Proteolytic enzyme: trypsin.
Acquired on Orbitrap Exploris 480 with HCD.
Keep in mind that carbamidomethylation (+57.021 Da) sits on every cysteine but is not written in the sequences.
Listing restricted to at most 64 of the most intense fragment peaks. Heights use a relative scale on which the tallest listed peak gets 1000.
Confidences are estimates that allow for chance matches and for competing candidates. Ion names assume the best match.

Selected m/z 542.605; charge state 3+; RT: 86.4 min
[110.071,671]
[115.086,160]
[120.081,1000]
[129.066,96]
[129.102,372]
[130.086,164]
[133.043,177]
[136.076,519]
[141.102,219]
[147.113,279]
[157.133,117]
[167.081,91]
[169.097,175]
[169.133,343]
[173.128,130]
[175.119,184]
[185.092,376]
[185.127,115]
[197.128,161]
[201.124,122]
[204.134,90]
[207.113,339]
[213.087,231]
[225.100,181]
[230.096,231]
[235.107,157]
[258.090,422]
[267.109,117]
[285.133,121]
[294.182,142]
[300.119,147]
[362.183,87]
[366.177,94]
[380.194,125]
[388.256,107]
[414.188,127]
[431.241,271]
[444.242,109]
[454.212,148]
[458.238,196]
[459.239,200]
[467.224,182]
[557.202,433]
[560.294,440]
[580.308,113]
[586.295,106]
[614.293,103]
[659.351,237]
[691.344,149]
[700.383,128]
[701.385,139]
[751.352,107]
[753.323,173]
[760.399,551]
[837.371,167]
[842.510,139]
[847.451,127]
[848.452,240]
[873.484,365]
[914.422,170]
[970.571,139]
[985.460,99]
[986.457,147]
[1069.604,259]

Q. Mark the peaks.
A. y1 +K = 147.113, y2 +F = 294.182, y3 +H = 431.241, y5 +VE = 659.351, y6 +T = 760.399, y7 +I = 873.484, y9 +PV = 1069.604, b2 +DP = 213.087, b3 +S = 300.119, b5 +PC = 557.202, b7 +PV = 753.323, y1-H2O = 129.102, y1-NH3 = 130.086, a2 = 185.092, int. VEH = 366.177, int. PCPV = 454.212, int. TVEH = 467.224, H immonium = 110.071, F immonium = 120.081, C(cam) immonium = 133.043

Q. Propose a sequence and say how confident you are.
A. DPSPCPVITVEHFK, probability 0.99

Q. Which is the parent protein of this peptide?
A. AP2 associated kinase 1 (Aak1, A0A571BEI2), residues 141 to 154.

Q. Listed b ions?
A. b2, b3, b5 and b7.

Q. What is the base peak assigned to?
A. You are looking at F immonium at m/z 120.081, which corresponds to the immonium ion of phenylalanine.